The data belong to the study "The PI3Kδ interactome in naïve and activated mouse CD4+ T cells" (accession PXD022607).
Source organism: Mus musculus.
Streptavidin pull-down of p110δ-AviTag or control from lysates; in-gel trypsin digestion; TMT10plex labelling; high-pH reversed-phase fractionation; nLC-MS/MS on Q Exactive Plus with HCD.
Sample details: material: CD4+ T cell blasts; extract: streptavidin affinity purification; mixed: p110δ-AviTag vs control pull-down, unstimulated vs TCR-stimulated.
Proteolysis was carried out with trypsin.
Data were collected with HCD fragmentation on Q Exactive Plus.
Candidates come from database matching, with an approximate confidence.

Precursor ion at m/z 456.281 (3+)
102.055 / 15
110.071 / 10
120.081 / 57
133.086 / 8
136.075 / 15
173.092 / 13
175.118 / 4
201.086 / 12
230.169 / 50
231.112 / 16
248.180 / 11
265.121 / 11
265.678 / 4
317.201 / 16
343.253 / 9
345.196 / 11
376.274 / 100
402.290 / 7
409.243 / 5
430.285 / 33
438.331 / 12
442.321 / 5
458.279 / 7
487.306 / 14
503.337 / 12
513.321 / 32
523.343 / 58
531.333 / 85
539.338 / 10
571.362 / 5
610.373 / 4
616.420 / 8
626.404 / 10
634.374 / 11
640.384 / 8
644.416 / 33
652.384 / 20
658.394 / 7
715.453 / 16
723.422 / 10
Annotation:
| m/z | ion |
|---|---|
| 376.274 | y1 |
| 523.343 | y2 |
| 652.384 | y3 |
| 723.422 | y4 |
| 317.201 | b1 |
| 430.285 | b2 |
| 531.333 | b3 |
| 644.416 | b4 |
| 715.453 | b5 |
| 634.374 | y3-H2O |
| 513.321 | b3-H2O |
| 626.404 | b4-H2O |
| 402.290 | a2 |
| 503.337 | a3 |
| 616.420 | a4 |
| 173.092 | internal AE-CO |
| 201.086 | internal AE |
| 102.055 | Imm-E |
| 120.081 | Imm-F |
| 230.169 | whole tag |
Possible identities: {"(tmt)-SLTIAEFK(tmt)": "99%"}
PTMs: a TMT 6/10/11-plex tag on the N-terminus and a TMT 6/10/11-plex tag on K8
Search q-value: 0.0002
Observed mass: 1365.821 Da
Order not fixed by the main ion series: none